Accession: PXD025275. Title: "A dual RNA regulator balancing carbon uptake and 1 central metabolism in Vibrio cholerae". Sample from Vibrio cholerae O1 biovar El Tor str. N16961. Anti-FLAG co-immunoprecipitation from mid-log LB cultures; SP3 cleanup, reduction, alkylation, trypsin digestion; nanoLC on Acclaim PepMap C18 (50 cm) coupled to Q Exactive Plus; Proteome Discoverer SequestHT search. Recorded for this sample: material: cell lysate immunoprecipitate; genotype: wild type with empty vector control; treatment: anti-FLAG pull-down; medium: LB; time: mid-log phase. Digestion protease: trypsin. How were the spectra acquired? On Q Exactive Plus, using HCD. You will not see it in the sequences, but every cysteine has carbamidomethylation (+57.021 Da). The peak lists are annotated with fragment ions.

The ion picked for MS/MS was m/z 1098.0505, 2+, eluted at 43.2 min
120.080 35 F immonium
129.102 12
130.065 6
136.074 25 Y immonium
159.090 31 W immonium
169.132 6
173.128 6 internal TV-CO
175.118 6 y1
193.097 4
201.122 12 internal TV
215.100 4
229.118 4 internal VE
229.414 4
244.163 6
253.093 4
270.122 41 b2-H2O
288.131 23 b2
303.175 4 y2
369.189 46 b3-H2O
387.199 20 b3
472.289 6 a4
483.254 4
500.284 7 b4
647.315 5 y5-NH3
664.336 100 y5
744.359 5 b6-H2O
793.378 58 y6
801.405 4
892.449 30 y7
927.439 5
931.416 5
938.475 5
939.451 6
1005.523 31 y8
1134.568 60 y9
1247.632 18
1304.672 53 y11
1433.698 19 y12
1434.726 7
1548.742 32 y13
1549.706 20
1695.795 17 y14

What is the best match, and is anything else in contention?
WTVLFDEGIELVEPTYQR (confident)

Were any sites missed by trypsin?
It has none.

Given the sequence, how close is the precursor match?
m/z calculated: 1098.0546. Resulting error: -3.7 ppm.

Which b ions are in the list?
b2, b3 and b4.

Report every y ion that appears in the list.
y1, y2, y5, y6, y7, y8, y9, y11, y12, y13 and y14.